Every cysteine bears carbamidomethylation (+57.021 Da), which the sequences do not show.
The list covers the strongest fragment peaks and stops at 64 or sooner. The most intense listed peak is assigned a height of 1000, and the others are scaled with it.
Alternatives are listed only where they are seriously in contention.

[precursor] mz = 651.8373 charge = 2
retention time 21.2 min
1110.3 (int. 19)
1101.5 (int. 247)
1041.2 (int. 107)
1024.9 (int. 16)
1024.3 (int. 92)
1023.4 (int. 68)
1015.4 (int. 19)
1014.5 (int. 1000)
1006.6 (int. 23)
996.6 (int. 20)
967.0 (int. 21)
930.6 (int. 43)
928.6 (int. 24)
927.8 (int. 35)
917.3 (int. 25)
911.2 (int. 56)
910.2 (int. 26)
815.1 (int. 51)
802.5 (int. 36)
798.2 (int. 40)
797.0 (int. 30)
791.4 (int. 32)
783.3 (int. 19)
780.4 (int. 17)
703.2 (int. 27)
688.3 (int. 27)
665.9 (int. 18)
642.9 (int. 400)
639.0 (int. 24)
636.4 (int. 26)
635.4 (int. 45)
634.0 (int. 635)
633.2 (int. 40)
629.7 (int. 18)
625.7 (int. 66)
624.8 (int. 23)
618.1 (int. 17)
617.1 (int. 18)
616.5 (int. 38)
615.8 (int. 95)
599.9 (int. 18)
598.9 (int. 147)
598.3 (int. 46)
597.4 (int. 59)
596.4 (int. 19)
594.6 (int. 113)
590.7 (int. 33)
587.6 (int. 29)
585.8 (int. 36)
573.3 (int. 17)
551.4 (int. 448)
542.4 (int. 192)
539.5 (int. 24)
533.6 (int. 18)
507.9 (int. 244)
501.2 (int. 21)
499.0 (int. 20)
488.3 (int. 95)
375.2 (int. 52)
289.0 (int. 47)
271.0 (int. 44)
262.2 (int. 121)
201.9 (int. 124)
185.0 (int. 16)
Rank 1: NSSPDNTVLLSR (secure)
Mods: none | Molecular formula: C53H91N17O21 | Matched intensity: 63% | Bonds covered: 8 of 11 | Stretches of unproven order: P4-D5, T7-V8, S11-R12
Peak labels: 185.0 b2-NH3, 201.9 b2, 262.2 y2, 271.0 b3-H2O, 289.0 b3, 375.2 y3, 488.3 y4, 501.2 b5, 507.9 y9++, 542.4 y10-H2O++, 551.4 y10++, 594.6 y11++, 642.9 p-H2O++, 688.3 y6, 798.2 b8-NH3, 802.5 y7, 815.1 b8, 910.2 b9-H2O, 1014.5 y9, 1015.4 y9 isotope, 1023.4 b10-H2O, 1024.3 b10-NH3, 1101.5 y10

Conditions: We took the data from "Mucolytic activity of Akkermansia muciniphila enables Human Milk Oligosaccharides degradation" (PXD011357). Sample: Akkermansia muciniphila ATCC BAA-835. The study asks whether Akkermansia muciniphila can grow on human milk and degrade human milk oligosaccharides using its mucin-degrading enzymes. Label-free proteomics compared cells grown in basal medium with purified mucin (15 h) against cells grown with 10% human milk (48 h), with 4 biological replicates each and each gel lane cut into three slices. Cell pellets lysed in SDS/DTT buffer by sonication; 40 µg protein run on a Bis-Tris gel, each lane cut into 3 slices, in-gel trypsin digestion; nLC-MS/MS on LTQ-Orbitrap XL, MaxQuant label-free quantification. Sample details: strain: Muc T (ATCC BAA-835); material: cells; genotype: wild type; medium: basal medium with 0.5% purified mucin; time: 15 h. The enzyme used for digestion was trypsin. Frag. method: CID. Fragments were measured at unit resolution, so match them within 0.5 m/z.